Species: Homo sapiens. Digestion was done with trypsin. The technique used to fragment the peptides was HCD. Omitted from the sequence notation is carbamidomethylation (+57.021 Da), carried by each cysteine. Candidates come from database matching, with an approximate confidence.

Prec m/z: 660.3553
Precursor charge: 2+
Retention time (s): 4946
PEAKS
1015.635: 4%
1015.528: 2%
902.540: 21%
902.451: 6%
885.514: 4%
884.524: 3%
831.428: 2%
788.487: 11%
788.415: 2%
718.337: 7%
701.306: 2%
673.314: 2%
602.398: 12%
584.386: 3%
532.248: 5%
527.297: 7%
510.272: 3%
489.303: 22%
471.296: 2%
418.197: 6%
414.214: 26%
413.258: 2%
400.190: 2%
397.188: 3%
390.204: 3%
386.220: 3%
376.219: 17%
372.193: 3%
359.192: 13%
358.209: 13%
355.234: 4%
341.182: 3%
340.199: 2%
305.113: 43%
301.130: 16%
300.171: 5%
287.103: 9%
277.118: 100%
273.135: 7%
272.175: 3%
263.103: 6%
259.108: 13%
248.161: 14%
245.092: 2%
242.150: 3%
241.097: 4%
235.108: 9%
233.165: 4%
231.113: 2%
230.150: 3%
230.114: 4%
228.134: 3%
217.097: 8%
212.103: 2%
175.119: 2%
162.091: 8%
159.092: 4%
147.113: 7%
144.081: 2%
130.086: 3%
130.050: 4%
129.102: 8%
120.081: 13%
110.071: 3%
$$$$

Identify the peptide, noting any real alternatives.
[Acetyl]-DFINWLIQTK (confidence 99%)

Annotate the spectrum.
120.081 immonium F, 129.102 y1-H2O, 130.050 a1, 130.086 y1-NH3, 147.113 y1, 159.092 immonium W, 212.103 internal QT-H2O, 228.134 internal IN, 230.114 internal QT, 230.150 y2-H2O, 242.150 internal IQ, 248.161 y2, 272.175 internal WL-CO, 273.135 internal NW-CO, 277.118 a2, 287.103 b2-H2O, 300.171 internal WL, 301.130 internal NW, 305.113 b2, 355.234 internal LIQ, 358.209 y3-H2O, 359.192 y3-NH3, 376.219 y3, 386.220 y6-NH3 2+, 390.204 a3, 400.190 b3-H2O, 413.258 internal WLI, 414.214 internal INW, 418.197 b3, 471.296 y4-H2O, 489.303 y4, 527.297 internal INWL

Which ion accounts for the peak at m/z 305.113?
m/z 305.113 corresponds to b2, i.e. the first 2 residues (DF), charge 1+.

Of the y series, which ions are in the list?
y1, y2, y3 and y4.